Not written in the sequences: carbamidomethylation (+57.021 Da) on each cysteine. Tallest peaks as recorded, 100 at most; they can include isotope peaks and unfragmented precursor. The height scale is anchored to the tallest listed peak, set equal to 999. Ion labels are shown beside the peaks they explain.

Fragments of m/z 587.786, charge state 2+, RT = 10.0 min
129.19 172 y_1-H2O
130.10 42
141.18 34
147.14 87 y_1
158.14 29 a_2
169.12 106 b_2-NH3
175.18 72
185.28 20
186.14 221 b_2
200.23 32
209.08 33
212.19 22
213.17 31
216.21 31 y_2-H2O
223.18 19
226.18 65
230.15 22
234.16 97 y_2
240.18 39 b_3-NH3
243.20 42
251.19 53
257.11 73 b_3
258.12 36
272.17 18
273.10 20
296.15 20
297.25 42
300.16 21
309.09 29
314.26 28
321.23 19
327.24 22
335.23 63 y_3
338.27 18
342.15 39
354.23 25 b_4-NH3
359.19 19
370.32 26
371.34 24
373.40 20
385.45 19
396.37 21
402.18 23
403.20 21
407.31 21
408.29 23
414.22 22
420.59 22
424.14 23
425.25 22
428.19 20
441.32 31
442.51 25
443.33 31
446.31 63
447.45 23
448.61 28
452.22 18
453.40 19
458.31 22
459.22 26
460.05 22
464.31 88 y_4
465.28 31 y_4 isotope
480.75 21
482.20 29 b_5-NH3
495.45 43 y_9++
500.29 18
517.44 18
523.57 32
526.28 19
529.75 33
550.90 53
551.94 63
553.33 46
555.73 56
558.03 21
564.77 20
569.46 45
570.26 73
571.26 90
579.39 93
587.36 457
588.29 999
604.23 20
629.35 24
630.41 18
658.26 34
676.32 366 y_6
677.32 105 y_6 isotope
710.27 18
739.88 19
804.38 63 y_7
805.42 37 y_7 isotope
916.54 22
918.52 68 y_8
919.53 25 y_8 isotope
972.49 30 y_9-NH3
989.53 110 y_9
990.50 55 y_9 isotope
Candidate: GQANKPDETSK, probability 0.99
Molecular formula: C47H79N15O20; Theoretical neutral mass: 1173.5626 Da; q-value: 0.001; Protein match: Zinc finger protein 638 (ZNF638, Q14966); Protein positions: 1368-1378; Organism: Homo sapiens; Order not shown by the fragments: G1-Q2, P6-D7

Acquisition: Sample: Homo sapiens. The sample was digested using trypsin. Spectra were acquired by HCD fragmentation; the instrument was Q Exactive HF. Fragments were measured at unit resolution, so match them within 0.5 m/z.